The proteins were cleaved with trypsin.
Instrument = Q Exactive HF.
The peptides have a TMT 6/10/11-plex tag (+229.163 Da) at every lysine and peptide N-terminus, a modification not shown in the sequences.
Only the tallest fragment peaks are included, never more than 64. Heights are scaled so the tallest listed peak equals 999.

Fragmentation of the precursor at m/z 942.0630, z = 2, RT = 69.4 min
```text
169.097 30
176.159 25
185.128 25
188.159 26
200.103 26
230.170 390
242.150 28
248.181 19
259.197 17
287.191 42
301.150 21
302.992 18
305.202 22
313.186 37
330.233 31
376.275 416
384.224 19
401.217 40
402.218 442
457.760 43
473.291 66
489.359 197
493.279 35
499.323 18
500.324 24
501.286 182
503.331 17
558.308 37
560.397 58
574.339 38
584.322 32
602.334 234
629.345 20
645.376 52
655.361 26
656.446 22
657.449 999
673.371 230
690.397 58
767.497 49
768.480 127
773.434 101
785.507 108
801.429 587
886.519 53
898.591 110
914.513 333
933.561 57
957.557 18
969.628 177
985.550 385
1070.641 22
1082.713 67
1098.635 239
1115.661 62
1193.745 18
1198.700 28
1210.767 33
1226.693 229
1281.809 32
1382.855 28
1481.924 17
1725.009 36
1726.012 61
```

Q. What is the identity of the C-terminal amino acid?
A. Lysine (K).

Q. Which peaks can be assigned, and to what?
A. 376.28 -> y1 | 489.36 -> y2 | 560.40 -> y3 | 657.45 -> y4 | 785.51 -> y5 | 898.59 -> y6 | 969.63 -> y7 | 1082.71 -> y8 | 1210.77 -> y9 | 1281.81 -> y10 | 1382.86 -> y11 | 1481.92 -> y12 | 287.19 -> b1 | 402.22 -> b2 | 501.29 -> b3 | 602.33 -> b4 | 673.37 -> b5 | 801.43 -> b6 | 914.51 -> b7 | 985.55 -> b8 | 1098.64 -> b9 | 1226.69 -> b10 | 768.48 -> y5-NH3 | 1193.75 -> y9-NH3 | 584.32 -> b4-H2O | 655.36 -> b5-H2O | 259.20 -> a1 | 473.29 -> a3 | 574.34 -> a4 | 645.38 -> a5 | 773.43 -> a6 | 886.52 -> a7 | 957.56 -> a8 | 1070.64 -> a9 | 1198.70 -> a10 | 933.56 -> prec-NH3++ | 169.10 -> int PA | 185.13 -> int IA | 200.10 -> int AQ | 242.15 -> int QI | 301.15 -> int TAQ | 313.19 -> int AQI | 384.22 -> int AQIA | 230.17 -> whole tag

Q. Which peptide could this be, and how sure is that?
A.
1. GDVTAQIALQPALK, 99%

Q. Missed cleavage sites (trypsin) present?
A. It has none.

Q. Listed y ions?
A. y1, y2, y3, y4, y5, y6, y7, y8, y9, y10, y11 and y12.